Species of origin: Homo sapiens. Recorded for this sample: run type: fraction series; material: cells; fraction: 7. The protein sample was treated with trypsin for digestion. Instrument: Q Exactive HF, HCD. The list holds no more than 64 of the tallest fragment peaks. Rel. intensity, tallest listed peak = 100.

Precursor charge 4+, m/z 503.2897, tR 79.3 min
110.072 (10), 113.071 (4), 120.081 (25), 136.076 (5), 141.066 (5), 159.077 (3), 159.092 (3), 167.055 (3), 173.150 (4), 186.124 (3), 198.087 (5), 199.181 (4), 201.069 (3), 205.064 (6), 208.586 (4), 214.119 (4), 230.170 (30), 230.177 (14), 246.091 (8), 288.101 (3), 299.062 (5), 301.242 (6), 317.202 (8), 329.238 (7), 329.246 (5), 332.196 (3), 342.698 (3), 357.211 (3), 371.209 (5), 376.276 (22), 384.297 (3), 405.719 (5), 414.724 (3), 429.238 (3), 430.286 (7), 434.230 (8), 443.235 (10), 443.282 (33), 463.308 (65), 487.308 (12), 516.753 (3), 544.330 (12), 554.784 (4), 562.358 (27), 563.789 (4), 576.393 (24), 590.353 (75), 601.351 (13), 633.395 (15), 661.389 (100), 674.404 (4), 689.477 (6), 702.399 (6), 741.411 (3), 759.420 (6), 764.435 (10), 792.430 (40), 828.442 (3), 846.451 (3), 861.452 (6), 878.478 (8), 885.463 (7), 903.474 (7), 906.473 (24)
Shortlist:
1. (+229.16)-SLGGGTGSGM(+15.99)GTLLISK(+229.16) [weak]
2. (+229.16)-SLGGGTGSGM(+15.99)GTLLLSK(+229.16) [weak]
Observed mass: 2009.130 Da
Peak identities, taking the likeliest candidate:
376.276 y1
463.308 y2
576.393 y3
689.477 y4
317.202 b1
430.286 b2
487.308 b3
544.330 b4
601.351 b5
702.399 b6
759.420 b7
846.451 b8
903.474 b9
741.411 b7-H2O
828.442 b8-H2O
885.463 b9-H2O
674.404 a6
230.170 cleaved tag